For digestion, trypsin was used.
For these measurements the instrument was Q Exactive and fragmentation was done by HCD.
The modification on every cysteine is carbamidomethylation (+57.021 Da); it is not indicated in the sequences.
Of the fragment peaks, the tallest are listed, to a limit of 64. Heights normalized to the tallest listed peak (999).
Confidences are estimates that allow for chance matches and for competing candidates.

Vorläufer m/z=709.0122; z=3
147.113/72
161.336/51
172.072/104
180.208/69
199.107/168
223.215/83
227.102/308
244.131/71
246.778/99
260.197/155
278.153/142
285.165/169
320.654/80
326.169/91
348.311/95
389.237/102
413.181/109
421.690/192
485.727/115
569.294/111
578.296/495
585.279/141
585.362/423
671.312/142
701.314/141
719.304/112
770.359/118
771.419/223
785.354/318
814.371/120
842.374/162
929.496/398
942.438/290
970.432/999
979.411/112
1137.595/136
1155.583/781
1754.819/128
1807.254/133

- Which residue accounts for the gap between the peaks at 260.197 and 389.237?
  A gap of 129.040 fits glutamate (E), residue mass 129.043.

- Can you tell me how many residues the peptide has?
  Length: 21 residues.

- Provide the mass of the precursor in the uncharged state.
  The m/z less the proton mass (1.00728), all multiplied by 3, is 2124.015 Da.

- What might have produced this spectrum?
  GARPSDSNGQPEGTGEPVELK
Est. probability: 0.99

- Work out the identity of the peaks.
  * 147.113 = y1
* 260.197 = y2
* 389.237 = y3
* 585.362 = y5
* 771.419 = y7
* 929.496 = y9
* 1155.583 = y11
* 578.296 = y11^2
* 285.165 = b3
* 671.312 = b7
* 785.354 = b8
* 842.374 = b9
* 421.690 = b9^2
* 970.432 = b10
* 485.727 = b10^2
* 1137.595 = y11-H2O
* 569.294 = y11-H2O^2
* 413.181 = b9-NH3^2
* 942.438 = a10
* 172.072 = NG internal
* 199.107 = PE-CO internal
* 227.102 = PE internal
* 326.169 = EPV internal

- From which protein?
  Lens fiber major intrinsic protein (Mip, P51180), residues 239 to 259.

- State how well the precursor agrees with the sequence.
  The m/z should be 709.0101 in theory, so the error is +3.0 ppm.

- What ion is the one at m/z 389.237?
  The peak at m/z 389.237 is y3: the last 3 residues (ELK), charge 1+.